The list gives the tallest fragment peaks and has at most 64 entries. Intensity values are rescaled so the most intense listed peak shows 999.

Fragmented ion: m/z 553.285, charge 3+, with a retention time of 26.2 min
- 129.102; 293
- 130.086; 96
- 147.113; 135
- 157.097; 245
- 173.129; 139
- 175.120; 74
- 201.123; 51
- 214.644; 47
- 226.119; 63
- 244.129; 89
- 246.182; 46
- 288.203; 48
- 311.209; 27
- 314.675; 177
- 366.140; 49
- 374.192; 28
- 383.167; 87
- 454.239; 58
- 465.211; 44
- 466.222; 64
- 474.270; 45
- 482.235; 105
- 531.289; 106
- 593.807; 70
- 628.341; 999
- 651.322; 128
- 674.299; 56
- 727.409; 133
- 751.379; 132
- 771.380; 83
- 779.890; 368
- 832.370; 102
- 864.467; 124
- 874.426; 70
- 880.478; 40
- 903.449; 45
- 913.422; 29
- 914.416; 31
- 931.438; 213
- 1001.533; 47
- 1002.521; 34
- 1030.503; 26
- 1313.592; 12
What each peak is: 129.10 -> a2 | 130.09 -> y1-NH3 | 147.11 -> y1 | 157.10 -> b2 | 173.13 -> int(SL-CO) | 201.12 -> int(SL) | 226.12 -> b3-H2O | 244.13 -> b3 | 246.18 -> y2 | 314.68 -> y7++ | 374.19 -> int(HHV) | 383.17 -> int(PGGGN) | 466.22 -> b9++ | 474.27 -> y5 | 482.24 -> int(PGGGNV) | 531.29 -> y6 | 593.81 -> y12++ | 628.34 -> y7 | 651.32 -> y13++ | 727.41 -> y8 | 751.38 -> y15++ | 771.38 -> y16-NH3++ | 779.89 -> y16++ | 864.47 -> y9 | 903.45 -> a9 | 913.42 -> b9-H2O | 914.42 -> b9-NH3 | 931.44 -> b9 | 1001.53 -> y10 | 1030.50 -> b10
Top hit: VGSLDNAHHVPGGGNVK [confident]
Molecular formula: C70H112N24O23
Monoisotopic mass: 1656.8332 Da
Share of listed intensity explained: 86%
Bonds covered: 13 of 16
From protein: Microtubule-associated protein 2 (Map2, P20357)
Protein positions: 1741-1757
Organism: Mus musculus
Precursor neutral mass: 1656.833 Da

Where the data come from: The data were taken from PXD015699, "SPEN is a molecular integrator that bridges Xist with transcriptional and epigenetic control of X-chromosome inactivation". Organism(s): Mus musculus. The protein sample was treated with trypsin for digestion. Which instrument and fragmentation? Q Exactive HF-X and HCD.